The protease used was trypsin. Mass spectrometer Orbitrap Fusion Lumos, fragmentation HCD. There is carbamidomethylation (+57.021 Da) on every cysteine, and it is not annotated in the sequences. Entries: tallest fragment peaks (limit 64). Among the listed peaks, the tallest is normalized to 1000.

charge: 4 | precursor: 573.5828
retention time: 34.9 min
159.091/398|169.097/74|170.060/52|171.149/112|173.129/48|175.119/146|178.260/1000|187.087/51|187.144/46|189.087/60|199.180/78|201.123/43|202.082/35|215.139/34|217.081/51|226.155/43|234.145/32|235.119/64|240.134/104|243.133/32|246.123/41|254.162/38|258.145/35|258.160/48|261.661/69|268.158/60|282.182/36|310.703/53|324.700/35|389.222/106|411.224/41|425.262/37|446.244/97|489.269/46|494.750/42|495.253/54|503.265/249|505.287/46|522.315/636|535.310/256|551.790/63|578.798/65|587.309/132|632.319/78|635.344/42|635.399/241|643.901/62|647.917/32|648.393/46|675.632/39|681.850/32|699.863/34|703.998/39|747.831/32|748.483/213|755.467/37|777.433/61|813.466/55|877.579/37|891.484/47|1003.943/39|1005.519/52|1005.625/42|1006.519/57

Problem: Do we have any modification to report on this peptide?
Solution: Nope.

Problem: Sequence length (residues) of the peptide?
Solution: It contains 20 residues.

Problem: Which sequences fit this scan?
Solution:
* AIRGHLENNPALEKLLPHIR [0.99]

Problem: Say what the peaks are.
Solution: 175.119 y(1) +R, 425.262 y(3) +HI, 522.315 y(4) +P, 261.661 y(4)^2, 635.399 y(5) +L, 748.483 y(6) +L, 1005.625 y(8) +EK, 643.901 y(11)^2 +PAL, 535.310 b(5), 268.158 b(5)^2, 648.393 b(6) +L, 324.700 b(6)^2, 777.433 b(7) +E, 389.222 b(7)^2, 891.484 b(8) +N, 446.244 b(8)^2, 1005.519 b(9) +N, 503.265 b(9)^2, 551.790 b(10)^2 +P, 587.309 b(11)^2 +A, 505.287 y(4)-17, 813.466 y(14)-18^2, 494.750 b(9)-17^2, 578.798 b(11)-17^2, 635.344 b(12)-17^2, 699.863 b(13)-17^2, 169.097 int PA, 215.139 int LE-28, 235.119 int PH, 240.134 int EK-18, 243.133 int LE, 258.145 int EK, 282.182 int PAL, 411.224 int PALE, 1006.519 b(9)+i

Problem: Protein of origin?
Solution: Large ribosomal subunit protein uL10 (RPLP0, P05388), residues 64 to 83.

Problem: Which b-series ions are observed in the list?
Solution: b5, b6, b7, b8, b9, b10 and b11.

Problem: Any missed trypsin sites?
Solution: The sequence shows 2: after R3 and K14.

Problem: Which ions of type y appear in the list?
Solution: y1, y3, y4, y5, y6, y8 and y11.